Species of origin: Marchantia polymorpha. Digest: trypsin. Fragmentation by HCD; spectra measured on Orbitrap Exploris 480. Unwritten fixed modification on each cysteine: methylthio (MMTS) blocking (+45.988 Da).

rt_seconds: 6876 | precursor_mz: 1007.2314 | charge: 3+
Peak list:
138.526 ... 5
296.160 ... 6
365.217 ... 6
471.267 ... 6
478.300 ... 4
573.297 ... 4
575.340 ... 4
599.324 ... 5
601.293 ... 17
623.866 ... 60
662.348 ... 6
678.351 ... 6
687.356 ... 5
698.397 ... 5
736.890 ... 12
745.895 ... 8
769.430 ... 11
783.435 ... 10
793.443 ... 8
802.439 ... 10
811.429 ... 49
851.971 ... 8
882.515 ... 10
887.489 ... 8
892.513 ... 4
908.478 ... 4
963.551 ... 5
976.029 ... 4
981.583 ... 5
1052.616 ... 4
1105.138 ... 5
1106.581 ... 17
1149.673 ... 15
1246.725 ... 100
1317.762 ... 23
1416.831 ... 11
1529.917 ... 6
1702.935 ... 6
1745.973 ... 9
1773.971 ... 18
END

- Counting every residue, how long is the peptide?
  It contains 30 residues.

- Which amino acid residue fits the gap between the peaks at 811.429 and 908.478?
  Gap of 97.049 observed, consistent with residue mass 97.053 for proline (P).

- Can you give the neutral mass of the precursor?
  The m/z less the proton mass (1.00728), all multiplied by 3, is 3018.672 Da.

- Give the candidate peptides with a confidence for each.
  RDESIPLPPTPTSVLVAPPAVLAVQPAGAR (confidence 99%)

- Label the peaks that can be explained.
  y(5) 471.267, y(6) 599.324, y(7) 698.397, y(8) 769.430, y(9) 882.515, y(10) 981.583, y(11) 1052.616, y(12) 1149.673, y(12)^2 575.340, y(13) 1246.725, y(13)^2 623.866, y(14) 1317.762, y(15) 1416.831, y(16) 1529.917, y(23)^2 1105.138, b(5) 601.293, b(7) 811.429, b(8) 908.478, b(10) 1106.581, b(14)^2 745.895, b(15)^2 802.439, b(16) 1702.935, b(16)^2 851.971, b(17) 1773.971, b(17)^2 887.489, b(13)-H2O^2 687.356, b(14)-H2O^2 736.890, b(19)-NH3^2 976.029, a(5) 573.297, a(7) 783.435, a(17) 1745.973, int PPT 296.160, int VAPP 365.217, int PPAVL 478.300

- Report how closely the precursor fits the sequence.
  Calculation gives m/z 1007.2361, hence an error of -4.7 ppm.